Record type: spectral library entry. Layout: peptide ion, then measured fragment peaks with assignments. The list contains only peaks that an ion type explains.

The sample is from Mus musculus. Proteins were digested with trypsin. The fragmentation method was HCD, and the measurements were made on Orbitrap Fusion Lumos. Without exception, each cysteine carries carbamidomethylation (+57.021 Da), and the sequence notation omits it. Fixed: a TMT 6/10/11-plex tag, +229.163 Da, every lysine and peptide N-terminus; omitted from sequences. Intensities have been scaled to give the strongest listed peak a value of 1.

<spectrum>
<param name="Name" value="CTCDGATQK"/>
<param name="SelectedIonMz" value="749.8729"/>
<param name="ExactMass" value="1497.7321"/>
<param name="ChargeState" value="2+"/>
<masses>230.1699 362.2051 376.2751 390.2002 463.2537 487.3053 491.2478 504.3339 605.3810 623.2837 651.2784 676.4198 715.4308 733.4391 740.8672 766.3051 823.3281 848.4658 866.3683 894.3635 967.4179 977.3972 995.4106 1008.4974 1095.4749 1109.5398 1123.4702</masses>
<heights>1.00 0.22 0.31 0.35 0.07 0.06 0.11 0.15 0.24 0.11 0.08 0.06 0.05 0.56 0.14 0.91 0.23 0.12 0.22 0.34 0.07 0.06 0.12 0.12 0.05 0.16 0.16</heights>
<ann>"tag ion" "a1" "y1" "b1" "a2" "y2-NH3" "b2" "y2" "y3" "a3" "b3" "y4" "y5-H2O" "y5" "prec-H2O++" "b4" "b5" "y6" "a6" "b6" "a7" "b7-H2O" "b7" "y7" "a8" "y8" "b8"</ann>
</spectrum>
Confidence: near certain

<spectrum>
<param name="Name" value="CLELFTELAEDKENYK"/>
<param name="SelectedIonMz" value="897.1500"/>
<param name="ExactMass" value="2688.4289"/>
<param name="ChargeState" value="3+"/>
<masses>215.1392 230.1702 243.1339 245.0765 362.2061 376.2765 390.2007 475.2911 503.2852 539.3401 570.3438 604.3337 632.3272 653.3821 717.4150 745.4111 782.4218 892.4803 965.5259 993.5265 994.5311 1122.5693 1139.6842 1235.6471</masses>
<heights>0.04 1.00 0.13 0.04 0.31 0.19 0.48 0.12 0.18 0.06 0.06 0.10 0.52 0.10 0.05 0.25 0.06 0.10 0.04 0.05 0.05 0.07 0.03 0.04</heights>
<ann>"internal-LE-CO" "tag ion" "internal-LE" "internal-ED" "a1" "y1" "b1" "a2" "b2" "y2" "y5++" "a3" "b3" "y3" "a4" "b4" "y4" "b5" "a6" "b6" "b6 iso1" "b7" "y5" "b8"</ann>
</spectrum>
Confidence: near certain

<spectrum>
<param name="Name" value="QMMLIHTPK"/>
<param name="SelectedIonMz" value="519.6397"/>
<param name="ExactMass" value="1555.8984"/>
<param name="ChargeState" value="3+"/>
<masses>110.0714 211.1187 230.1699 237.1676 239.1136 251.1499 330.2335 347.2155 358.2283 376.2753 461.2737 473.3280 489.2687 492.2711 513.6357 513.9705 542.7952 556.3655 574.3754 592.3138 620.3089 693.4246 705.3973 711.4334 733.3927 818.4805 824.5185 846.4767</masses>
<heights>0.13 0.02 0.25 0.05 0.10 0.04 0.03 0.14 0.13 0.32 0.03 1.00 0.32 0.04 0.06 0.10 0.02 0.04 0.18 0.07 0.65 0.09 0.10 0.04 0.83 0.06 0.01 0.45</heights>
<ann>"imm H" "internal-HT-CO" "tag ion" "y2++" "internal-HT" "internal-IH" "a1" "y4-H2O++" "b1" "y1" "a2" "y2" "b2" "b6++" "prec-H2O+++" "prec-H2O+++ iso1" "b7++" "y3-H2O" "y3" "a3" "b3" "y4-H2O" "a4" "y4" "b4" "a5" "y5" "b5"</ann>
</spectrum>
Confidence: near certain